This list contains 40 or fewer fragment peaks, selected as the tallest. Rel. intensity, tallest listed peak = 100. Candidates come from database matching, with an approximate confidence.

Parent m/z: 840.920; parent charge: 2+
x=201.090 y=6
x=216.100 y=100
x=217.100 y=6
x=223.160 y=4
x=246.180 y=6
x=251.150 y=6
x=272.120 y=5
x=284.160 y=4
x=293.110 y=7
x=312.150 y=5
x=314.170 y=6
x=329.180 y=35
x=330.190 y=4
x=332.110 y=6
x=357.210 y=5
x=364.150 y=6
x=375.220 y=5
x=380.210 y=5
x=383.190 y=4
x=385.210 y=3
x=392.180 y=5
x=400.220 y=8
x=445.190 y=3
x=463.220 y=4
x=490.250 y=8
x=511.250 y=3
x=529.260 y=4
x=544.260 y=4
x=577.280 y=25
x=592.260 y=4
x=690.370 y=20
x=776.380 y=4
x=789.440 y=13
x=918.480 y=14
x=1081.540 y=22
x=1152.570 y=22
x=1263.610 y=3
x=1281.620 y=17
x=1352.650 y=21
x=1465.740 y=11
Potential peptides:
1. SQLAEAYEVLSDEVK | 99%
Calculated monoisotopic mass: 1679.8254 Da | Share of listed intensity explained: 87% | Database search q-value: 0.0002 | Measured neutral mass: 1679.825 Da | Cleavage: one end was not made by the enzyme | Order taken from the database: S1-Q2, V14-K15
What each peak is: 216.100 = b2; 246.180 = y2; 312.150 = b3-NH3; 314.170 = internal LAE; 329.180 = b3; 332.110 = internal SDE; 357.210 = y3-H2O; 364.150 = internal EAY; 375.220 = y3; 383.190 = b4-NH3; 385.210 = internal LAEA; 392.180 = internal YEV; 400.220 = b4; 445.190 = internal LSDE; 463.220 = internal AYEV; 490.250 = y4; 511.250 = b5-H2O; 529.260 = b5; 577.280 = y5; 690.370 = y6; 789.440 = y7; 918.480 = y8; 1081.540 = y9; 1152.570 = y10; 1263.610 = y11-H2O; 1281.620 = y11; 1352.650 = y12; 1465.740 = y13

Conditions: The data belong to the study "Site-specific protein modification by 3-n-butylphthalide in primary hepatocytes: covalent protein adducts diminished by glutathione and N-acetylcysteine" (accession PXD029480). This sample is of Rattus norvegicus origin. enzyme=trypsin. The instrument used was Q Exactive HF-X.